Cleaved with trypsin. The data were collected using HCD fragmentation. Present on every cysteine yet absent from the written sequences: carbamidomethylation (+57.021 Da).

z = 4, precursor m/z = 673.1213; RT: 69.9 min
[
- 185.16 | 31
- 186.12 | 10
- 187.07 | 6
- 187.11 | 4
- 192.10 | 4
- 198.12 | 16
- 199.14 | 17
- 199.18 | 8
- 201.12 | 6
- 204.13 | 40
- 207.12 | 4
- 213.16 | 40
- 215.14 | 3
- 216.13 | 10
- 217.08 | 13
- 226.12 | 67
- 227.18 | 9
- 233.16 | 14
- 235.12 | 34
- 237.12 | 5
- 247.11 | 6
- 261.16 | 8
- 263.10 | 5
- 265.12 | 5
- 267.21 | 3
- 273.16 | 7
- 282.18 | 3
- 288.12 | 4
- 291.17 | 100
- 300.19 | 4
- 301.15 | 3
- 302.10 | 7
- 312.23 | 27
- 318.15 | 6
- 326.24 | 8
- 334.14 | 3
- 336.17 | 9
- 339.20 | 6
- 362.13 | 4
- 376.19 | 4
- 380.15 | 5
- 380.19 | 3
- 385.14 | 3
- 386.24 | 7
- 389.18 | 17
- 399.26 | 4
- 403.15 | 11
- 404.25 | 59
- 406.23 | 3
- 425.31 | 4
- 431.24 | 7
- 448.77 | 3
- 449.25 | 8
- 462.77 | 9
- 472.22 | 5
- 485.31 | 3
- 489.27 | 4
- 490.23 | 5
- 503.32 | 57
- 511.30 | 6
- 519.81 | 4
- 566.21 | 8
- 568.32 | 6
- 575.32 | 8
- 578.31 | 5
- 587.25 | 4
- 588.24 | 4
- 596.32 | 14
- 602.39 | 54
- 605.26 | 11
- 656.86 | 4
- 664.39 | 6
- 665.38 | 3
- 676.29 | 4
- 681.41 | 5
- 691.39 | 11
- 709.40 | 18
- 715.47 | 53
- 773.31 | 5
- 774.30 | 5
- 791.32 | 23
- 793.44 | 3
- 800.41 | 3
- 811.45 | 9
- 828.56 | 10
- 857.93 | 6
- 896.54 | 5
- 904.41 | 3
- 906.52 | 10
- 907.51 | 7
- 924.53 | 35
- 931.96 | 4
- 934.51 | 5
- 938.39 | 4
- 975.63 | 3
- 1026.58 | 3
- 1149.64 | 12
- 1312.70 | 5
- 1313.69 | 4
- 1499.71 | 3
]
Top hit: SKPHTLFLPQYTDADFILVVLSGK
Conf.: tentative, 50%
Not ruled out: SKPHTIFLPQYTDADFILVVLSGK [tentative, 50%]
Leucine and isoleucine cannot be told apart here.
Neutral mass: 2688.456 Da
Peak annotations for the first candidate:
185.16,internal-LV-28
186.12,y2-18
187.07,internal-DA
187.11,y2-17
198.12,b2-18
199.14,internal-VV
199.18,internal-IL-28
201.12,internal-LS
204.13,y2
207.12,internal-PH-28
213.16,internal-LV
215.14,internal-TL
216.13,b2
217.08,internal-TD
226.12,internal-PQ
227.18,internal-IL
233.16,internal-LF-28
235.12,internal-PH
237.12,internal-YT-28
247.11,internal-YT-18
261.16,internal-LF
263.10,internal-DF
265.12,internal-YT
273.16,y3-18
282.18,internal-VLS-18
288.12,internal-TDA
291.17,y3
300.19,internal-VLS
302.10,internal-DAD
312.23,internal-LVV
318.15,internal-PHT-18
326.24,internal-ILV
334.14,internal-ADF
336.17,internal-PHT
339.20,internal-LPQ
362.13,internal-YTD-18
376.19,internal-DFI
380.15,internal-YTD
386.24,y4-18
389.18,internal-PQY
399.26,internal-VVLS
403.15,internal-TDAD
404.25,y4
406.23,b7(2+)
425.31,internal-ILVV
449.25,internal-PHTL
462.77,b8(2+)
485.31,y5-18
489.27,internal-DFIL
490.23,internal-PQYT
503.32,y5
511.30,b9(2+)
575.32,b10(2+)
596.32,internal-PHTLF
602.39,y6
605.26,internal-PQYTD
656.86,b11(2+)
709.40,internal-PHTLFL
715.47,y7
793.44,b7-18
800.41,b14(2+)
811.45,b7
828.56,y8
857.93,b15(2+)
896.54,a8
906.52,b8-18
907.51,b8-17
924.53,b8
975.63,y9
1149.64,b10
1312.70,b11